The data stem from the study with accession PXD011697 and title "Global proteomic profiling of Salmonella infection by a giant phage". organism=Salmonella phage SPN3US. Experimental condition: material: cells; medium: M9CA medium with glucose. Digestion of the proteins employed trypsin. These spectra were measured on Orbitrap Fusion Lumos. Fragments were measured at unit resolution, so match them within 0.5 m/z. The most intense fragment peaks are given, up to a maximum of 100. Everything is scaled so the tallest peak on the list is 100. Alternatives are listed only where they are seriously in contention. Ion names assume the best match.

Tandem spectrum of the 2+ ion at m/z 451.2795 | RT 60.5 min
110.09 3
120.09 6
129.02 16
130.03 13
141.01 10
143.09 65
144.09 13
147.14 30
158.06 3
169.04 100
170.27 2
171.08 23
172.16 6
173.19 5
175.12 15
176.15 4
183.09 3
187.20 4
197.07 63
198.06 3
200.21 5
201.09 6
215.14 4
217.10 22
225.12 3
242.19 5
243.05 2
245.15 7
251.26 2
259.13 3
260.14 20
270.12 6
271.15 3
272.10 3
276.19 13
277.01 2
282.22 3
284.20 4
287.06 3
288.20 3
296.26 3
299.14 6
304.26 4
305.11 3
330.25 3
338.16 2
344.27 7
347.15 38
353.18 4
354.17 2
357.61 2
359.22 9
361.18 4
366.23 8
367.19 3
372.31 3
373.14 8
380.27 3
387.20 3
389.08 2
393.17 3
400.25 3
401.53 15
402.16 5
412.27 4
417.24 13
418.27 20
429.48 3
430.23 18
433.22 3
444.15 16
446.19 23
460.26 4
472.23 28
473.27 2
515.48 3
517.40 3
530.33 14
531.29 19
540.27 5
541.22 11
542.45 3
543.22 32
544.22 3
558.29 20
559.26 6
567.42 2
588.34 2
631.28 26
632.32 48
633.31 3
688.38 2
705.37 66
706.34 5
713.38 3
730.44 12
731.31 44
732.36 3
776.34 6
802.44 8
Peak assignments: 147.14 is y1 +K; 260.14 is y2 +I; 359.22 is y3 +V; 430.23 is y4 +A; 558.29 is y5 +Q; 705.37 is y6 +F; 776.34 is y7 +A; 197.07 is b2 +[Delta:H(2)C(2)]-VA; 472.23 is b4 +FQ; 543.22 is b5 +A; 129.02 is y1-H2O; 688.38 is y6-NH3; 169.04 is a2; 120.09 is Imm-F; 473.27 is b4+i; 544.22 is b5+i; 559.26 is y5+i; 706.34 is y6+i
Plausible peptides:
  [Delta:H(2)C(2)]-VAFQAVIK (highly likely, 85%)
PTMs: an acetaldehyde adduct on the N-terminus | Share of listed intensity explained: 38% | Backbone bonds with an ion: 7 of 7 | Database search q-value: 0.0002 | Precursor neutral mass: 900.544 Da | Stretches of unproven order: none